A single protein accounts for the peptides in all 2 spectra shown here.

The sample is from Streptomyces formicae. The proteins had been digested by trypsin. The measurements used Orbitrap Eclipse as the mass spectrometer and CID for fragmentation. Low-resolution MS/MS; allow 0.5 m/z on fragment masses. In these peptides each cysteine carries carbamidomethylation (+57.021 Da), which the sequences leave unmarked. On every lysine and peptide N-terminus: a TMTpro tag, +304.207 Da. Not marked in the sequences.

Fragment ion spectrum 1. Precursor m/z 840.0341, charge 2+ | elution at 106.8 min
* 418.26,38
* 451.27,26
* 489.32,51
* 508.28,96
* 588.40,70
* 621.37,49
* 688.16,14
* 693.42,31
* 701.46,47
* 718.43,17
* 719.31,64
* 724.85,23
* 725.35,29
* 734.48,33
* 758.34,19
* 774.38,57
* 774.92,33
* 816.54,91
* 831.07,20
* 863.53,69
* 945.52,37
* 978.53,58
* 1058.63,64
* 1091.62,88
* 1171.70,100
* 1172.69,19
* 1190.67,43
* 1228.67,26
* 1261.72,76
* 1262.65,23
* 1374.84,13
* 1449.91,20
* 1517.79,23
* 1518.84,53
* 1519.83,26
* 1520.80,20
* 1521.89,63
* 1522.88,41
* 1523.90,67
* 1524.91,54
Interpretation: LAVIDELLGK, 0.99
Fragment matches:
418.26,b1
451.27,y1
489.32,b2
508.28,y2
588.40,b3
621.37,y3
701.46,b4
734.48,y4
816.54,b5
831.07,p-H2O++
863.53,y5
945.52,b6
978.53,y6
1058.63,b7
1091.62,y7
1171.70,b8
1190.67,y8
1228.67,b9
1261.72,y9
1262.65,y9 iso1

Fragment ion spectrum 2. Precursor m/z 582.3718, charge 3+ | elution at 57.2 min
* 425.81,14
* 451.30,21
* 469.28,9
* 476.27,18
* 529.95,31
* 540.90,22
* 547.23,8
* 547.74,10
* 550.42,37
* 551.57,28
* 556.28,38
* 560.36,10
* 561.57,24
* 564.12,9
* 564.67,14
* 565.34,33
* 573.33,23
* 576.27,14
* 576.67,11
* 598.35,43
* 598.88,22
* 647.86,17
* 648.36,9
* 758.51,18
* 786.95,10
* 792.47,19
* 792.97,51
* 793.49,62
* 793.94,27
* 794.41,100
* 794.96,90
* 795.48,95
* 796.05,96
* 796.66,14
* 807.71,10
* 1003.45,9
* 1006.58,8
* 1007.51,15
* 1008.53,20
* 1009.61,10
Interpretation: KLTEDVK, 0.99
Fragment matches:
425.81,b2++
451.30,y1
476.27,b3++
540.90,b4++
550.42,y2
576.67,p-H2O+++
598.35,b5++
647.86,b6++
794.41,y4
1008.53,y6
1009.61,y6 iso1

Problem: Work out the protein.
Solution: Phosphoglycerate kinase (pgk, A0ABY3WSF7).

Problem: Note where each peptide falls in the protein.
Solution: KLTEDVK (185-191), LAVIDELLGK (207-216).

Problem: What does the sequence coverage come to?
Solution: The coverage comes to 17 of 403 residues, or 4%.